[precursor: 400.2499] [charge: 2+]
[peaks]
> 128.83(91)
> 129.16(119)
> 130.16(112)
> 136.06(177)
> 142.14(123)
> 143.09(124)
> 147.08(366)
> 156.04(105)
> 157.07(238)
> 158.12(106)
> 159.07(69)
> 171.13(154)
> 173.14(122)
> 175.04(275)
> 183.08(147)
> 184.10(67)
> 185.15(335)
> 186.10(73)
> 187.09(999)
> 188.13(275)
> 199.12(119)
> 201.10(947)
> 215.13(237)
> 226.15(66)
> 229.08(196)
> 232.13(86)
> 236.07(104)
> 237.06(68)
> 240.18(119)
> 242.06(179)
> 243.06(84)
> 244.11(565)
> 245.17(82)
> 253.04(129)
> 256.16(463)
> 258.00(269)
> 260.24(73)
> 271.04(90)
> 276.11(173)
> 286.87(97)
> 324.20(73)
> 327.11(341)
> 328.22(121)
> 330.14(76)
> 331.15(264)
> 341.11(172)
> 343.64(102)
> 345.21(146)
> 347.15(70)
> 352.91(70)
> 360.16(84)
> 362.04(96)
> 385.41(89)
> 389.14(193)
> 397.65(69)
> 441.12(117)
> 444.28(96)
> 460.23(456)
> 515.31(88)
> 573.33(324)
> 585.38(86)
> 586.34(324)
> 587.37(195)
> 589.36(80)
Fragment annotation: y1 (147.08), a2 (187.09), b2 (215.13), y2-H2O (226.15), y2 (244.11), y5 (585.38)
Ranking:
* LTLLDPK, probability 0.50
* LTPVELK, probability 0.50
Measured neutral mass: 798.485 Da

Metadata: This one is from Trichodesmium erythraeum IMS101. The sample: strain: IMS101. For digestion, trypsin was used. Spectra were acquired on Orbitrap Fusion. MS2 resolution: low (0.5 m/z tolerance).